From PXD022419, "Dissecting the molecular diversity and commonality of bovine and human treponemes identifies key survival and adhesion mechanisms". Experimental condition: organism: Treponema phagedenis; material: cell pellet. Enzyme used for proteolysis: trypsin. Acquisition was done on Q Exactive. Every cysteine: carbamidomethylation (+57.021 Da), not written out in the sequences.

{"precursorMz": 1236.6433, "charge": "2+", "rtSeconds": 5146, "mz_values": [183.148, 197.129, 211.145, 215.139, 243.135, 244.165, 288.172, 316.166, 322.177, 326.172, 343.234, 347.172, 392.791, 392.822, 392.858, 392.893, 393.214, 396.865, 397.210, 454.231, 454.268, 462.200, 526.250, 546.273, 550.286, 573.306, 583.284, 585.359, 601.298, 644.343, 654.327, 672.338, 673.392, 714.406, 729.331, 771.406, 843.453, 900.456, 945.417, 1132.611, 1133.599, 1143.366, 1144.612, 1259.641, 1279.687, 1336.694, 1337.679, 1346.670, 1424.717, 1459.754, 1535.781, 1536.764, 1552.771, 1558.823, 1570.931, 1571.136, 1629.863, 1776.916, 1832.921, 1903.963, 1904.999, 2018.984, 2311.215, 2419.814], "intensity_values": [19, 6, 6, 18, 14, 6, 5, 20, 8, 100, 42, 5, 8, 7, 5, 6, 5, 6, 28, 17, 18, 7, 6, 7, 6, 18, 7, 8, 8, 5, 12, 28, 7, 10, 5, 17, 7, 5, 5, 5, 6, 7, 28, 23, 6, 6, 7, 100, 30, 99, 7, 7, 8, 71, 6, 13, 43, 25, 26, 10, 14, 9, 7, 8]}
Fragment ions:
m/z 343.234: y3 +PVK
m/z 585.359: y5 +LE
m/z 714.406: y6 +E
m/z 843.453: y7 +E
m/z 1144.612: y10 +STL
m/z 1259.641: y11 +D
m/z 1346.670: y12 +S
m/z 1459.754: y13 +L
m/z 1558.823: y14 +V
m/z 1776.916: y16 +FA
m/z 1904.999: y18 +AG
m/z 243.135: b2 +EI
m/z 454.268: y4-H2O
m/z 771.406: y14-NH3^2+
m/z 322.177: b3-H2O
m/z 550.286: b5-H2O
m/z 215.139: a2
m/z 183.148: IP-CO internal
m/z 197.129: PV internal
m/z 211.145: IP internal
m/z 326.172: PLD internal
m/z 347.172: AGFA internal
m/z 397.210: PLDA internal
m/z 454.231: PLDAG internal
m/z 601.298: PLDAGF internal
Ranking: {"EIPLDAGFAVLSDSTLEELEPVK": "99%"}
Modified residues: none; Elemental formula: C111H178N24O39; Monoisotopic mass: 2471.2683 Da; Intensity explained: 64%; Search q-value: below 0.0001; Observed mass: 2471.272 Da; Residues whose order the peaks leave open: E1-I2, P3-D5, A6-G7, F8-A9, S14-L16, L19-E20, P21-K23